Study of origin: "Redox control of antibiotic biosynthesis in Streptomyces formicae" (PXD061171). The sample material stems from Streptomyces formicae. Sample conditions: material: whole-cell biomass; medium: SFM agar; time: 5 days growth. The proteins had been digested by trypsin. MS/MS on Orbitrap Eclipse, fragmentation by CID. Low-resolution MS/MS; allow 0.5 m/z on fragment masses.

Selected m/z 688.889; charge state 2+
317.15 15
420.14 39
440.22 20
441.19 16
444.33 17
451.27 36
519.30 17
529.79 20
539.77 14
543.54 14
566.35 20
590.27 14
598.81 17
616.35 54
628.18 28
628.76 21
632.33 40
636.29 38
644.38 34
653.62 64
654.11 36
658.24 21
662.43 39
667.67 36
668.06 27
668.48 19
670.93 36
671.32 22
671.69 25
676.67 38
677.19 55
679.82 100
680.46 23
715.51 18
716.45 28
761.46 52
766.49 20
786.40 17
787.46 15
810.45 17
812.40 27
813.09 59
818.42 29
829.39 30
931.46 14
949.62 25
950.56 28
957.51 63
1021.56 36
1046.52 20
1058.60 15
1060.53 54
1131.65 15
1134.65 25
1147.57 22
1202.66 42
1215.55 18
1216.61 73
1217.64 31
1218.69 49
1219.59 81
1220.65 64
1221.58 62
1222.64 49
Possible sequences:
1. (+304.21)-DVLEGLEAAR: 0.99
Modifications: a TMTpro tag on the N-terminus
Calculated monoisotopic mass: 1375.7632 Da
Cleavages seen: 9 of 9
Protein: GTP 3',8-cyclase (moaA, A0A291Q5G7)
Protein's organism: Streptomyces formicae
Observed mass: 1375.763 Da
Residues the ladder does not order: none
Identified fragments:
317.15 15 y3+
420.14 39 b1+
440.22 20 unknown
441.19 16 unknown
444.33 17 unknown
451.27 36 unknown
519.30 17 b2+
529.79 20 unknown
539.77 14 unknown
543.54 14 unknown
566.35 20 unknown
590.27 14 unknown
598.81 17 unknown
616.35 54 y6+
628.18 28 unknown
628.76 21 unknown
632.33 40 b3+
636.29 38 unknown
644.38 34 unknown
653.62 64 unknown
654.11 36 unknown
658.24 21 unknown
662.43 39 unknown
667.67 36 unknown
668.06 27 unknown
668.48 19 unknown
670.93 36 unknown
671.32 22 unknown
671.69 25 unknown
676.67 38 unknown
677.19 55 unknown
679.82 100 precursor-H2O++
680.46 23 unknown
715.51 18 unknown
716.45 28 unknown
761.46 52 b4+
766.49 20 unknown
786.40 17 unknown
787.46 15 unknown
810.45 17 unknown
812.40 27 unknown
813.09 59 unknown
818.42 29 b5+
829.39 30 unknown
931.46 14 b6+
949.62 25 unknown
950.56 28 unknown
957.51 63 y9+
1021.56 36 unknown
1046.52 20 unknown
1058.60 15 unknown
1060.53 54 b7+
1131.65 15 b8+
1134.65 25 unknown
1147.57 22 unknown
1202.66 42 b9+
1215.55 18 unknown
1216.61 73 unknown
1217.64 31 unknown
1218.69 49 unknown
1219.59 81 unknown
1220.65 64 unknown
1221.58 62 unknown
1222.64 49 unknown